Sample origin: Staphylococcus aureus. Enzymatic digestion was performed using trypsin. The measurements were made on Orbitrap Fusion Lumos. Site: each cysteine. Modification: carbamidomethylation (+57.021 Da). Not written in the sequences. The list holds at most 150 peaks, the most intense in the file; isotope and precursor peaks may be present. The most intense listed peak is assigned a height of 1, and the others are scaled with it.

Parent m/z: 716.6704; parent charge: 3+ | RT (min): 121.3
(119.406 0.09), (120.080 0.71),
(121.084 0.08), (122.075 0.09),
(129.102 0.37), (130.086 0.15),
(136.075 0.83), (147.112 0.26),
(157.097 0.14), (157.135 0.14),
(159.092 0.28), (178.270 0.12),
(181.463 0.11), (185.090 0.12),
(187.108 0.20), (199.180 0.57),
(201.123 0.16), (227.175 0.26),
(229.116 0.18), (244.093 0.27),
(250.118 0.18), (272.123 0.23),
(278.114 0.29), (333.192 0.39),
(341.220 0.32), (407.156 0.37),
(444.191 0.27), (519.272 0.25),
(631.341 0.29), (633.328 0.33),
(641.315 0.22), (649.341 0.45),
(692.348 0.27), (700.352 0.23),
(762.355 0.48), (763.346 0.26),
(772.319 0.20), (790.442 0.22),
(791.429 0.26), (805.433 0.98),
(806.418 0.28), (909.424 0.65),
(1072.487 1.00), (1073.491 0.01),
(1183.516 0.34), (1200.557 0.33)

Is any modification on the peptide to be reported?
The answer is no.

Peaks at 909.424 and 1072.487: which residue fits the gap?
The gap amounts to 163.063; the matching residue is tyrosine (Y) at residue mass 163.063.

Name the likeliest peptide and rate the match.
LINYEPSMQYFNEWWK
Confidence in the match: high

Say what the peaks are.
120.080 (immonium F) | 121.084 (immonium F M+1) | 129.102 (y1-18) | 130.086 (y1-17) | 136.075 (immonium Y) | 147.112 (y1) | 157.097 (int(PS-28)) | 159.092 (immonium W) | 185.090 (int(PS)) | 199.180 (a2) | 227.175 (b2) | 244.093 (int(NE)) | 250.118 (int(NY-28)) | 278.114 (int(NY)) | 333.192 (y2) | 341.220 (b3) | 407.156 (int(NYE)) | 444.191 (int(PSMQ)) | 519.272 (y3) | 633.328 (b5) | 762.355 (y5) | 909.424 (y6) | 1072.487 (y7) | 1073.491 (y7 M+1) | 1183.516 (y8-17) | 1200.557 (y8)

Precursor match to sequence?
The computed m/z is 716.6680; the error is therefore +3.3 ppm.

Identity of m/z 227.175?
The peak at m/z 227.175 is the ion b2, which here means the first 2 residues (LI), charge 1+.

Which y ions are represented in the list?
y1, y2, y3, y5, y6, y7 and y8.

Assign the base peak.
The peak at m/z 1072.487 is assigned to y7, which represents the last 7 residues (YFNEWWK), charge 1+.